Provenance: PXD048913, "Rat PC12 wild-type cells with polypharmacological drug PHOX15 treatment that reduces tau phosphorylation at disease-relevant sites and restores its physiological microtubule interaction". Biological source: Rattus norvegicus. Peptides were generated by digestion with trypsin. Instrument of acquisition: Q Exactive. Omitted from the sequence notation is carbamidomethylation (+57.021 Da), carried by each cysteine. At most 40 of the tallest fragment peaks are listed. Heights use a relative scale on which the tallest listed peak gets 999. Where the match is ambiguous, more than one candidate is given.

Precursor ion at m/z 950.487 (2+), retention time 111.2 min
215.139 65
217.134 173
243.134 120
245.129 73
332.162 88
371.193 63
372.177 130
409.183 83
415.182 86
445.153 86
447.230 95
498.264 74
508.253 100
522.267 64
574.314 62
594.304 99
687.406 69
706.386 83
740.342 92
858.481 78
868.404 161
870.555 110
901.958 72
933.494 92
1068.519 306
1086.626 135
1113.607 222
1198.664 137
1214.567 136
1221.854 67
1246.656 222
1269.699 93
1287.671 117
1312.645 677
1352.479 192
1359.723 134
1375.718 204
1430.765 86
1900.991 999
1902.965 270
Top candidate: GPGSGGLSSSPSEILQELGK (possible)
Neutral mass: 1898.959 Da
Labelled peaks: [(574.314, "y5+"), (687.406, "y6+"), (1113.607, "y10+"), (1287.671, "y12+"), (508.253, "b7-H2O+")]